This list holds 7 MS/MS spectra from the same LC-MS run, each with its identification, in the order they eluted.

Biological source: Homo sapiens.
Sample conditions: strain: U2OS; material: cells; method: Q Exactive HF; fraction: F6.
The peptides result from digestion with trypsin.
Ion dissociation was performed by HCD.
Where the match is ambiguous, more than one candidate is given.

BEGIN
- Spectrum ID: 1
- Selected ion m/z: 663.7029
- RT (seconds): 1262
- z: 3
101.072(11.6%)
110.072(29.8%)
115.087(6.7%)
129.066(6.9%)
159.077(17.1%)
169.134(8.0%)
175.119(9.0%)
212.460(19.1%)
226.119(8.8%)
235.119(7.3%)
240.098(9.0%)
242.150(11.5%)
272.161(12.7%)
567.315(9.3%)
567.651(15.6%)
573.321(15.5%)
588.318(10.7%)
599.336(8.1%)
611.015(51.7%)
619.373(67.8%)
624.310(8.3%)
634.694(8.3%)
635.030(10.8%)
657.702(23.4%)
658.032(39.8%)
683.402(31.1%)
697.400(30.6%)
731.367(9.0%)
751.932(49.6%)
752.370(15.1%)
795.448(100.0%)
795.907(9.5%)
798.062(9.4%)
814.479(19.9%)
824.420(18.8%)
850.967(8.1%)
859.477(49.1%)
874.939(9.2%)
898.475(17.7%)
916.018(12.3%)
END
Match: SALQSHQPVARPVSVGLSR
P(correct): 90%
Molecular formula: C85H145N29O26; Precursor mass error: -2.4 ppm; Share of listed intensity explained: 76%; Neutral mass: 1988.087 Da
Fragment ions: y15++ 795.448, y12++ 619.373, y17+++ 611.015, y14++ 751.932, y16++ 859.477, prec-NH3+++ 658.032, y13++ 683.402, immonium H 110.072, prec-H2O+++ 657.702, y8 814.479, b2 159.077, y16+++ 573.321, b7 752.370, b3 272.161, y17++ 916.018, immonium Q 101.072, int LQ 242.150, y18+++ iso1 635.030, b11++ 588.318, y1 175.119, int QP 226.119, y18+++ 634.694, b6 624.310, y16-NH3++ 850.967

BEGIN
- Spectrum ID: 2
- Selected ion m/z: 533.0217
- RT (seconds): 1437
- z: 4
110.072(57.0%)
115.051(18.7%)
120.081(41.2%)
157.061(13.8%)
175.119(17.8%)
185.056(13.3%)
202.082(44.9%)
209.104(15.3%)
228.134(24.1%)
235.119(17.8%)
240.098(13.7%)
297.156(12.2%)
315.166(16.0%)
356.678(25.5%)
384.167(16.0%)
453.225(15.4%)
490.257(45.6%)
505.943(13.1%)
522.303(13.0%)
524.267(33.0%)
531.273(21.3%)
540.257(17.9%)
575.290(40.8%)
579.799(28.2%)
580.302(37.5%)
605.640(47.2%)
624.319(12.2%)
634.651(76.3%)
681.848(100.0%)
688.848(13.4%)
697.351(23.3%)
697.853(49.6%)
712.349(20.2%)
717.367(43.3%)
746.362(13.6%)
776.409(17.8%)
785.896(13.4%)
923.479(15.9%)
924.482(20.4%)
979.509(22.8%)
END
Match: GGLSPFHAPAQSPGLHGGAAGSR
P(correct): 99%
Molecular formula: C92H141N31O28; Precursor mass error: +0.7 ppm; Share of listed intensity explained: 63%; Neutral mass: 2128.058 Da
Fragment ions: y15++ 681.848, y20+++ 634.651, immonium H 110.072, y19+++ 605.640, y11++ 490.257, y16++ 717.367, immonium F 120.081, y7 575.290, y17+++ 524.267, y8++ 356.678, b3 228.134, y11 979.509, y8 712.349, b2 115.051, y1 175.119, b4 315.166, int PFHA 453.225, int HA 209.104, y17++ 785.896, b4-H2O 297.156, b13++ 624.319

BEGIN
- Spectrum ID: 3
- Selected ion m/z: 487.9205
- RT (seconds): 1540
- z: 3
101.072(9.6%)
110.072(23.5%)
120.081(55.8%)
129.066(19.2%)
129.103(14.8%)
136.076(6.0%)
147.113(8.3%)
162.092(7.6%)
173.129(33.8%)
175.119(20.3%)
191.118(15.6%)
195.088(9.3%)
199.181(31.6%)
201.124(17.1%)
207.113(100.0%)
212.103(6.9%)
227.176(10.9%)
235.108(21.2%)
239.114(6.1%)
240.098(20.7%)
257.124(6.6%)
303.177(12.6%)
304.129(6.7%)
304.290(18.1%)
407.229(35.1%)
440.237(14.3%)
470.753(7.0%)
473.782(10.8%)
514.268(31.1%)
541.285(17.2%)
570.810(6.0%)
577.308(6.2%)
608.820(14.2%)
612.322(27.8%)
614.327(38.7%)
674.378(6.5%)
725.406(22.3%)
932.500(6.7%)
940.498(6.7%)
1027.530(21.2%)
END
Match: SFSISSQLATHQR
P(correct): 99%
Molecular formula: C62H100N20O21; Precursor mass error: +1.7 ppm; Share of listed intensity explained: 66%; Neutral mass: 1460.740 Da
Fragment ions: a2 207.113, immonium F 120.081, y11++ 614.327, int SI-CO 173.129, y9++ 514.268, y5 612.322, immonium H 110.072, y6 725.406, b2 235.108, y9 1027.530, y1 175.119, y4 541.285, int SI 201.124, y3 440.237, y2 303.177, immonium Q 101.072, y8++ 470.753, b3-H2O 304.129, y8 940.498, int TH 239.114, y10++ 570.810

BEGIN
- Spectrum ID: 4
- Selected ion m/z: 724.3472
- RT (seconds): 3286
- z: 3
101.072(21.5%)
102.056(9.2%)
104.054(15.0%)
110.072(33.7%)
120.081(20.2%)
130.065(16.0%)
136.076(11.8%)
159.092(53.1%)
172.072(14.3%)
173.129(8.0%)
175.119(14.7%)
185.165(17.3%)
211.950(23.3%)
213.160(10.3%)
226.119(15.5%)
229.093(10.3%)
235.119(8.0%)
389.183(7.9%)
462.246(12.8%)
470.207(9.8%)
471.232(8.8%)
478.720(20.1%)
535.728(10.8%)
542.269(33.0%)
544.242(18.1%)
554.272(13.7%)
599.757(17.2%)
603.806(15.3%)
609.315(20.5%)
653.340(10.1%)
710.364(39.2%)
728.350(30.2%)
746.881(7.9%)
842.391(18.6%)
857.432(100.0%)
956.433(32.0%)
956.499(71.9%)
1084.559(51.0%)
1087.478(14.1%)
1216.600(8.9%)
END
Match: GRGEAAWNNMQVFTFTWR
P(correct): 99%
Molecular formula: C98H139N29O26S; Precursor mass error: +1.4 ppm; Share of listed intensity explained: 75%; Neutral mass: 2170.020 Da
Fragment ions: y6 857.432, y7 956.499, immonium W 159.092, y8 1084.559, y5 710.364, b6 542.269, b9 956.433, b7 728.350, immonium Q 101.072, y4 609.315, immonium F 120.081, b9++ 478.720, b8 842.391, b10++ 544.242, b11-NH3++ 599.757, immonium M 104.054, y1 175.119, b10 1087.478, y3 462.246, b10-NH3++ 535.728, int NN 229.093, b9-NH3++ 470.207, immonium E 102.056, b5 471.232

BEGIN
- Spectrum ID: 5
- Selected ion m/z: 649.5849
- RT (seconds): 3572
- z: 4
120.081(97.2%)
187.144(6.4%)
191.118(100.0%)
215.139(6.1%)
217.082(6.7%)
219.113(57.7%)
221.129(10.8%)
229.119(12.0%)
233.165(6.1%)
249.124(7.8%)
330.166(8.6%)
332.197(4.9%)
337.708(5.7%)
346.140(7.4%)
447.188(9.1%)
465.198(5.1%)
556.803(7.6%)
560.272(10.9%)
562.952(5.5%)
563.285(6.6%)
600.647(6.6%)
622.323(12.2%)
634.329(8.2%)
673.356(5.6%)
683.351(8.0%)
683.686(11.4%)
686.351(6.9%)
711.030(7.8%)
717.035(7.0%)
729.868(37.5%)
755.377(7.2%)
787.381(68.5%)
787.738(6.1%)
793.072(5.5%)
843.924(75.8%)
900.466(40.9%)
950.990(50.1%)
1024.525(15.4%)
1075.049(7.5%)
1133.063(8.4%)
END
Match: AFLDTFTLLDSQMTHAEVRPFR
P(correct): 99%
Molecular formula: C117H179N31O34S; Precursor mass error: +5.9 ppm; Share of listed intensity explained: 92%; Neutral mass: 2594.310 Da
Fragment ions: a2 191.118, immonium F 120.081, y14++ 843.924, y13++ 787.381, b2 219.113, y16++ 950.990, y15++ 900.466, y12++ 729.868, y17++ 1024.525, y10++ 622.323, int LD 229.119, y17+++ iso1 683.686, int TF-CO 221.129, int LDT 330.166, y16+++ 634.329, y17+++ 683.351, int TF 249.124, y9++ 556.803, y18++ 1075.049, y19+++ 755.377, y18+++ 717.035, y11++ 686.351, int DT 217.082, y15+++ 600.647, y14+++ iso1 563.285, int TL-CO 187.144, int TL 215.139, y5++ 337.708, y14+++ 562.952, y20+++ 793.072, int DTFT 465.198, b3 332.197

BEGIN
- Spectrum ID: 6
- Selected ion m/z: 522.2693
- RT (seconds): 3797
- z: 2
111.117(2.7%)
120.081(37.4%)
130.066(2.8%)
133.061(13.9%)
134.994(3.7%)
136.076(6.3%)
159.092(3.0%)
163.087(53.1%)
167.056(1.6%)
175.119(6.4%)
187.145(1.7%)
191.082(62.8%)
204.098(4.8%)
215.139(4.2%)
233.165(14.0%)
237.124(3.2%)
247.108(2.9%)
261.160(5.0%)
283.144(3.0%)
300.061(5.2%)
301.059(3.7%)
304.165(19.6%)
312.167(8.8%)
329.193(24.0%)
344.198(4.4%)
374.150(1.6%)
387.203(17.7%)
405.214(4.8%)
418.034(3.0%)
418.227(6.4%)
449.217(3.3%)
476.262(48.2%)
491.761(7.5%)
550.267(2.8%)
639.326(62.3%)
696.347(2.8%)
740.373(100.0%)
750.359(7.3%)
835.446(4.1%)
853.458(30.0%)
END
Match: (+43.01)-FLTYFPGR
P(correct): 99%
Molecular formula: C51H70N12O12; Precursor mass error: +0.4 ppm; Share of listed intensity explained: 83%; Neutral mass: 1042.524 Da
Fragment ions: y6 740.373, b1 191.082, y5 639.326, a1 163.087, y4 476.262, immonium F 120.081, y7 853.458, y3 329.193, b2 304.165, b3-H2O 387.203, y3-NH3 312.167, y7-H2O++ 418.227, y1 175.119, immonium Y 136.076, b3 405.214, int LT 215.139, y7-H2O 835.446, b4-H2O 550.267, int LT-CO 187.145

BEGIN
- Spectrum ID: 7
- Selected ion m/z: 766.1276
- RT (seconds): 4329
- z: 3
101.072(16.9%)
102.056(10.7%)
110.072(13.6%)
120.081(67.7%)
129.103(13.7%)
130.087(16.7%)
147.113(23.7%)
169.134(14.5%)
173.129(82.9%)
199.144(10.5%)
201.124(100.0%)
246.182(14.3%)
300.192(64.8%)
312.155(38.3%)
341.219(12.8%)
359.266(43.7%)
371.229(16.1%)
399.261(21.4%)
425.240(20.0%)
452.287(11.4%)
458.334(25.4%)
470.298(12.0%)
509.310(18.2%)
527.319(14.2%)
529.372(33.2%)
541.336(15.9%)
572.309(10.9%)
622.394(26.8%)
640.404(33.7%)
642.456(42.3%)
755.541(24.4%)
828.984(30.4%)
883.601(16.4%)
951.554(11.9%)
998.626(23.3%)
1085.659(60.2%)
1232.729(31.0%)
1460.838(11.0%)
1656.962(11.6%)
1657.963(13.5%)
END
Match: TVVVAGLPVDLFSDQLLAVLVK
P(correct): 99%
Molecular formula: C108H182N24O30; Precursor mass error: +6.8 ppm; Share of listed intensity explained: 93%; Neutral mass: 2295.361 Da
Fragment ions: b2 201.124, a2 173.129, immonium F 120.081, b3 300.192, y10 1085.659, y3 359.266, y6 642.456, int PVD 312.155, b7 640.404, y5 529.372, y11 1232.729, y15++ 828.984, b7-H2O 622.394, y4 458.334, y7 755.541, y1 147.113, y9 998.626, b4 399.261, int LPVD 425.240, b6-H2O 509.310, immonium Q 101.072, y1-NH3 130.087, y8 883.601, y2 246.182, b6 527.319, y1-H2O 129.103, y15 iso1 1657.963, int VAGL 341.219, b5 470.298, b10 951.554, y15 1656.962, b5-H2O 452.287, y13 1460.838, int PVDLF 572.309, int VV 199.144